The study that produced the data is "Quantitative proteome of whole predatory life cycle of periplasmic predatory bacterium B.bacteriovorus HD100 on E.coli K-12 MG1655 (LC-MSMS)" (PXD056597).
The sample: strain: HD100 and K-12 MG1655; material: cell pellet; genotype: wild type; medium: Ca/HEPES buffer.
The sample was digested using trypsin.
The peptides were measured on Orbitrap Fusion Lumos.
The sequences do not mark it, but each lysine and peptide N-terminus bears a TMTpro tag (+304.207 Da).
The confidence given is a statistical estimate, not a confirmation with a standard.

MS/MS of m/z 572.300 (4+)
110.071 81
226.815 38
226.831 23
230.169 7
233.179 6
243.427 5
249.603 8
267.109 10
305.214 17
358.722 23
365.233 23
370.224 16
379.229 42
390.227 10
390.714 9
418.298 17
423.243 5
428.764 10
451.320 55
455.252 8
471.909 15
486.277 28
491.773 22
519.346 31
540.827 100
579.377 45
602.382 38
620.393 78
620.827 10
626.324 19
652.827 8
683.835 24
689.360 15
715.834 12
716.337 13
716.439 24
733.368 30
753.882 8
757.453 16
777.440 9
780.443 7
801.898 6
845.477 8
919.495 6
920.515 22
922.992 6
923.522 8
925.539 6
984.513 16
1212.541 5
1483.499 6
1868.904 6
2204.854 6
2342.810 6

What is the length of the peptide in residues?
Residues: 14.

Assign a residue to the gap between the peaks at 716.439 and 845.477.
Observed 129.038, residue mass 129.043, matched to glutamate (E).

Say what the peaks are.
y1 (451.320), y2 (579.377), y3 (716.439), y3(2+) (358.722), y4 (845.477), y4(2+) (423.243), y5(2+) (491.773), y9(2+) (715.834), b1 (418.298), b2 (519.346), b3 (620.393), b4 (757.453), b4(2+) (379.229), b5(2+) (428.764), b6(2+) (486.277), b9(2+) (652.827), y9-64(2+) (683.835), b3-18 (602.382), b4-18(2+) (370.224), HE internal (267.109), H immonium (110.071), whole tag (305.214), y9(2+) isotope (716.337)

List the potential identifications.
  LTTHVDAM(ox)DHEHQK [0.99]